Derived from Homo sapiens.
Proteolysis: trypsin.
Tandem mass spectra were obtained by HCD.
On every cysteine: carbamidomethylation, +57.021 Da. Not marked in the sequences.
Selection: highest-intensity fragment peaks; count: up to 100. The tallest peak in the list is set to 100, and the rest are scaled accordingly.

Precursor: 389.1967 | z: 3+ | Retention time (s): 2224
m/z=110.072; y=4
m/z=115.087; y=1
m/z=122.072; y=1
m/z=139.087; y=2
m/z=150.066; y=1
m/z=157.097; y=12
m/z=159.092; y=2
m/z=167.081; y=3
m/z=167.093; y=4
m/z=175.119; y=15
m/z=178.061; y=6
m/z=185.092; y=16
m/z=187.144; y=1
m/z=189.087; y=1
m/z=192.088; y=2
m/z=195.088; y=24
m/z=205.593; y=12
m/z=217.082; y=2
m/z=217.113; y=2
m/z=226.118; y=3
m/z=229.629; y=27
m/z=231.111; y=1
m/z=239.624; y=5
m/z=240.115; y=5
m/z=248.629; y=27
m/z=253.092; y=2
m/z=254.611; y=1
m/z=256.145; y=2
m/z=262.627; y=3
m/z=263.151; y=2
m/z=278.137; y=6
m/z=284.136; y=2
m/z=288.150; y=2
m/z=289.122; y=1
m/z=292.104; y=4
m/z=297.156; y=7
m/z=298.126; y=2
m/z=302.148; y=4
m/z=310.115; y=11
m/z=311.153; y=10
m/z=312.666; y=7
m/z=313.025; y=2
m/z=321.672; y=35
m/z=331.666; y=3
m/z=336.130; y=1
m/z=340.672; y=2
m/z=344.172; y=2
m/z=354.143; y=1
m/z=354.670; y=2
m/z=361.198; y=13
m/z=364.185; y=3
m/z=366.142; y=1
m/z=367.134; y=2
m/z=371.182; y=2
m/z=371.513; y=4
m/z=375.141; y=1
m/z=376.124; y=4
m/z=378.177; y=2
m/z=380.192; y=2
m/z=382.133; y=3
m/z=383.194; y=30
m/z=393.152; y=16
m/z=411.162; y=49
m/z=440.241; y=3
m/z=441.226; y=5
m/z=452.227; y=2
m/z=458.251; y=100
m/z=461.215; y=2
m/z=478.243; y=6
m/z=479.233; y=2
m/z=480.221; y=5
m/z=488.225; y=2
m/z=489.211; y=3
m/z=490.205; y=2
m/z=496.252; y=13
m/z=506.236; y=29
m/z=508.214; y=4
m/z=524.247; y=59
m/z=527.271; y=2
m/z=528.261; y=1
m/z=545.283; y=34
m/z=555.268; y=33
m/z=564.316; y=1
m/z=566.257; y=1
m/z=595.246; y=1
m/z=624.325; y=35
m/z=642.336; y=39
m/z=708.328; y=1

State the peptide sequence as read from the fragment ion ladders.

Since the precursor at m/z 389.1967 has charge 3+, its neutral mass is 1164.568 Da.

Stepping through the y ions from the C-terminus, beginning from water plus a proton (19.018):
y1 175.119: +156.101 = R
y2 361.198: +186.079 = W
y3 458.251: +97.053 = P
y4 545.283: +87.032 = S
y5 642.336: +97.053 = P
Going from the last y ion to the whole peptide (MH+): 523.24 = a stretch of undetermined residues

We read the b series from the N-terminus, starting from a proton (1.007):
b2 195.088: +194.081 = perhaps G + H (order unknown)
b3 310.115: +115.027 = perhaps D
b4 411.162: +101.047 = T
b5 524.247: +113.085 = L/I
b7 708.328: +184.081 = perhaps P + S (order unknown)
(MH+ - H2O) less the final b ion: 439.24 = a stretch of undetermined residues

That gives [194.081][115.027]TLPSPWR; these steps do not settle the rest. Any L could be I.

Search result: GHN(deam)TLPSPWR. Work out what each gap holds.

GH weighs 194.080, for the gap of 194.081.
N(deam) weighs 115.027, for the gap of 115.027.
Calculated mass 1164.568 Da; observed 1164.568 Da.

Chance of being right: 0.99
Ions assigned:
  175.119 y1
  361.198 y2
  458.251 y3
  229.629 y3++
  545.283 y4
  642.336 y5
  321.672 y5++
  195.088 b2
  310.115 b3
  411.162 b4
  524.247 b5
  262.627 b5++
  311.153 b6++
  708.328 b7
  354.670 b7++
  344.172 y2-NH3
  440.241 y3-H2O
  441.226 y3-NH3
  527.271 y4-H2O
  528.261 y4-NH3
  624.325 y5-H2O
  312.666 y5-H2O++
  292.104 b3-H2O
  393.152 b4-H2O
  506.236 b5-H2O
  302.148 b6-H2O++
  167.093 a2
  496.252 a5
  383.194 p-H2O+++
  157.097 internal-PS-CO
  167.081 internal-PS-H2O
  185.092 internal-PS
  189.087 internal-N(deam)T-CO
  217.082 internal-N(deam)T
  253.092 internal-HN(deam)
  336.130 internal-HN(deam)T-H2O
  354.143 internal-HN(deam)T
  110.072 immonium H
  159.092 immonium W